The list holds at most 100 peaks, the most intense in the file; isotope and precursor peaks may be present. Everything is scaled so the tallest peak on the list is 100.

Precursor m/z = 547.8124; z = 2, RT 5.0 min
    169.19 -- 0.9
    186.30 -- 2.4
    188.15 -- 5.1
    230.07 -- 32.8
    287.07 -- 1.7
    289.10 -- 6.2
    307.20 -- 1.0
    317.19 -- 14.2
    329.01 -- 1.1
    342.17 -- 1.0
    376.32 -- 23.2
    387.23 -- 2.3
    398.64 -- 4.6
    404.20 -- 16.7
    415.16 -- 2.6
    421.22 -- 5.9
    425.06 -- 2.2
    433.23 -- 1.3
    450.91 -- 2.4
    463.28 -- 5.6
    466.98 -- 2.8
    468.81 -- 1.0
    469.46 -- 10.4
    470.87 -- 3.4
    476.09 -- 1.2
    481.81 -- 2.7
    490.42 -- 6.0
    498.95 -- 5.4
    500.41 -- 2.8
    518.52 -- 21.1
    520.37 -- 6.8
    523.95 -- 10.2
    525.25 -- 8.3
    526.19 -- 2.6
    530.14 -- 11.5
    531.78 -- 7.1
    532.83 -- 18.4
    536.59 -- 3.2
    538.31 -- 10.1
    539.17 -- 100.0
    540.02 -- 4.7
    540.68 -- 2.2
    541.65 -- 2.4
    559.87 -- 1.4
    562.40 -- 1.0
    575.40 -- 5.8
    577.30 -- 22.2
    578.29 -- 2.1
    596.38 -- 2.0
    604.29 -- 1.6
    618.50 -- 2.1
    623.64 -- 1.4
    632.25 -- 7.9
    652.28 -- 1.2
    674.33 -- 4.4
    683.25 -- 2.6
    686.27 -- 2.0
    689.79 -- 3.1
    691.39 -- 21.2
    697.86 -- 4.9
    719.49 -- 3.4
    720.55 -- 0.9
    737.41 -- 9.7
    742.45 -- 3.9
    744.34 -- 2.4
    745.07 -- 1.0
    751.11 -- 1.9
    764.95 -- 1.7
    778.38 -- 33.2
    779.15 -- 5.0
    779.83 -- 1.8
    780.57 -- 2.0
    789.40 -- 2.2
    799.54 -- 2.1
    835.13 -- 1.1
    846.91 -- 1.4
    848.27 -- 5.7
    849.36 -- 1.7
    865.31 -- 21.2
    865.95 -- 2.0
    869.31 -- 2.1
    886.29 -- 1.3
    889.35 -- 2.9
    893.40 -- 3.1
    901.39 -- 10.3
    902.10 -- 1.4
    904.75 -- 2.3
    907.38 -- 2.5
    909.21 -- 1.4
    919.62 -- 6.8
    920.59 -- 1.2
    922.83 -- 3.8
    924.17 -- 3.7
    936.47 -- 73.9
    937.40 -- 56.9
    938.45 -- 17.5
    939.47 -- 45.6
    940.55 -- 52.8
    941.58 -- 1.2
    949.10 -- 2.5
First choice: [+229.1629]-SSNGGSK[+229.1629] (confidence 0.98)
Chemical formula: C39[13C]8H81N11[15N]2O16
Backbone bonds with an ion: 5 of 6
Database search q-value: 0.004
Peak annotations: 317.19 b1 | 376.32 y1 or a2 | 404.20 b2 | 463.28 y2 | 520.37 y3 | 539.17 p-H2O²⁺ | 575.40 b4 | 577.30 y4 | 578.29 y4 isotope | 632.25 b5 | 674.33 y5-NH3 | 691.39 y5 | 778.38 y6

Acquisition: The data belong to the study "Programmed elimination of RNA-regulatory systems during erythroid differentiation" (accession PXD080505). The study covers Homo sapiens and Mus musculus. Recorded for this sample: material: sorted blood reticulocytes; method: TMT multiplexed, SPS-MS3 with FAIMS; fraction: BPRP fraction 02. Protease for the digest: trypsin. Fragmented using CID. Expect fragment mass errors of up to 0.5 m/z.